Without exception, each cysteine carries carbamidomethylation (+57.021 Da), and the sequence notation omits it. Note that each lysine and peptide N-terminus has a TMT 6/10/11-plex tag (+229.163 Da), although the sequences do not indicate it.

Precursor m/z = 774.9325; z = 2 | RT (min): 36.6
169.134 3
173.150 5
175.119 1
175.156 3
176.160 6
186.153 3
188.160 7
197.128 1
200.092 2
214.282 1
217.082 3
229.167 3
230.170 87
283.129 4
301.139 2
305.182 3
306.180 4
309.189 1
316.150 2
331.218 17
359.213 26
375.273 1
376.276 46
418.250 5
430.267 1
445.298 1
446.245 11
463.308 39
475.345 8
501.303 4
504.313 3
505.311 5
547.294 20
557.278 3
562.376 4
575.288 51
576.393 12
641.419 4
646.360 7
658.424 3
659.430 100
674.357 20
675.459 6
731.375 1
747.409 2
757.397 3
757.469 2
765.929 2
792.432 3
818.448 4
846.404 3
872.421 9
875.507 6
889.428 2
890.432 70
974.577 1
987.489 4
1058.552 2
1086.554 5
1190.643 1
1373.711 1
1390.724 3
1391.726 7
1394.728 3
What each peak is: 376.28 = y1 +K, 463.31 = y2 +S, 562.38 = y3 +V, 659.43 = y4 +P, 875.51 = y6 +TD, 974.58 = y7 +V, 1190.64 = y9 +SE, 359.21 = b1 +E, 446.25 = b2 +S, 575.29 = b3 +E, 674.36 = b4 +V, 890.43 = b6 +TD, 987.49 = b7 +P, 1086.55 = b8 +V, 445.30 = y2-H2O, 641.42 = y4-H2O, 557.28 = b3-H2O, 757.40 = b5-H2O, 872.42 = b6-H2O, 331.22 = a1, 418.25 = a2, 547.29 = a3, 646.36 = a4, 1058.55 = a8, 765.93 = p-H2O^2, 169.13 = PV-CO internal, 197.13 = PV internal, 217.08 = SE internal, 316.15 = SEV internal, 230.17 = intact tag
Call: ESEVTDPVSK (high)
PTMs: only the fixed ones | Elemental formula: C61[13C]8H115N13[15N]2O24 | Calculated monoisotopic mass: 1547.8448 Da | Mass error: +3.6 ppm | Explained intensity: 82% | From protein: Xin actin-binding repeat-containing protein 1 (Xirp1, O70373) | Location: 615-624 | Species: Mus musculus | Neutral mass: 1547.850 Da | Residues whose order the peaks leave open: T5-D6

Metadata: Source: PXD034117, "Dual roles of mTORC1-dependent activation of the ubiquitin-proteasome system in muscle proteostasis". Sample source (organism): Mus musculus. Sample conditions: material: skeletal muscle. Proteolysis: trypsin. Spectra from Q Exactive HF.